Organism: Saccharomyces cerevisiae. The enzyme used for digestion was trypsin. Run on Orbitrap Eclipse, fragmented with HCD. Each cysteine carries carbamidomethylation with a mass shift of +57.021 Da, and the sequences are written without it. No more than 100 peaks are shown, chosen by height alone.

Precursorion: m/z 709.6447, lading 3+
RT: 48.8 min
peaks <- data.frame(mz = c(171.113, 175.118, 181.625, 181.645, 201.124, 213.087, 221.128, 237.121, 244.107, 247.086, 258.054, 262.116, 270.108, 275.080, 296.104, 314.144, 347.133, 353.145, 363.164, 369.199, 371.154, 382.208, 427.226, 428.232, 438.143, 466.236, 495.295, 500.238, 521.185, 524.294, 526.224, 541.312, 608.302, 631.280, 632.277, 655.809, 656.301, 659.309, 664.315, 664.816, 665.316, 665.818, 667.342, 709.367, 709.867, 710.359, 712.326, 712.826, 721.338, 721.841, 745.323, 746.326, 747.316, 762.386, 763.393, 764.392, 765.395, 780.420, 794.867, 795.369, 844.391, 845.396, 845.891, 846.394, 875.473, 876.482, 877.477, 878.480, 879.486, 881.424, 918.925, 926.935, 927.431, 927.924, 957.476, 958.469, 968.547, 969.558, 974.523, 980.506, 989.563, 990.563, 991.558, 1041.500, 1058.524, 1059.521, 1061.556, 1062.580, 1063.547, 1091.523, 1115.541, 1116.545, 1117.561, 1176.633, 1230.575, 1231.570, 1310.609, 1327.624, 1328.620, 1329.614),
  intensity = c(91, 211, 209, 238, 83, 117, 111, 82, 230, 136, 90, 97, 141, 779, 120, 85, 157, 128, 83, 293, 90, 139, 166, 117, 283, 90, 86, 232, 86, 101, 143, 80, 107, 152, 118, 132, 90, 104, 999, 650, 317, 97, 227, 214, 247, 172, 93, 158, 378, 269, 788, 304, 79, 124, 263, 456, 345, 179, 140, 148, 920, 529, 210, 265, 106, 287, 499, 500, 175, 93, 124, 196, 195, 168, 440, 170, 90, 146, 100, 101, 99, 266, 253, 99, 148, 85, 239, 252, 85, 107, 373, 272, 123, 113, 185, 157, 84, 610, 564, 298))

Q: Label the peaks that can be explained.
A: 175.118 -> y1 +R, 369.199 -> y3 +GH, 500.238 -> y4 +M, 631.280 -> y5 +M, 745.323 -> y6 +N, 844.391 -> y7 +V, 957.476 -> y8 +I, 1058.524 -> y9 +T, 1115.541 -> y10 +G, 1230.575 -> y11 +D, 1327.624 -> y12 +P, 664.315 -> y12(2+), 721.338 -> y13(2+) +N, 794.867 -> y14(2+) +F, 926.935 -> y16(2+) +YT, 275.080 -> b2 +NC, 438.143 -> b3 +Y, 1041.500 -> y9-NH3, 1310.609 -> y12-NH3, 655.809 -> y12-NH3(2+), 712.326 -> y13-H2O(2+), 712.826 -> y13-NH3(2+), 258.054 -> b2-NH3, 521.185 -> b4-H2O, 247.086 -> a2, 213.087 -> internal PD, 262.116 -> internal FN, 270.108 -> internal PDG, 363.164 -> internal TFN, 371.154 -> internal PDGT, 664.816 -> y12(2+) isotope, 665.316 -> y12(2+) 2nd isotope, 665.818 -> y12(2+) 3rd isotope, 721.841 -> y13(2+) isotope, 746.326 -> y6 isotope, 795.369 -> y14(2+) isotope, 845.396 -> y7 isotope, 846.394 -> y7 2nd isotope, 927.431 -> y16(2+) isotope, 1059.521 -> y9 isotope, 1116.545 -> y10 isotope, 1231.570 -> y11 isotope, 1328.620 -> y12 isotope, 1329.614 -> y12 2nd isotope

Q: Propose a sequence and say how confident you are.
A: NCYTFNPDGTIVNMMGHR, 0.99

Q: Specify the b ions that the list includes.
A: b2 and b3.

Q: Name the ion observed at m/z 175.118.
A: The ion y1 accounts for m/z 175.118: the last residue (R), charge 1+.

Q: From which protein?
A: Bromodomain-containing factor 1 (BDF1, P35817), residues 392 to 409.

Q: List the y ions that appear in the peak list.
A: y1, y3, y4, y5, y6, y7, y8, y9, y10, y11, y12, y13, y14 and y16.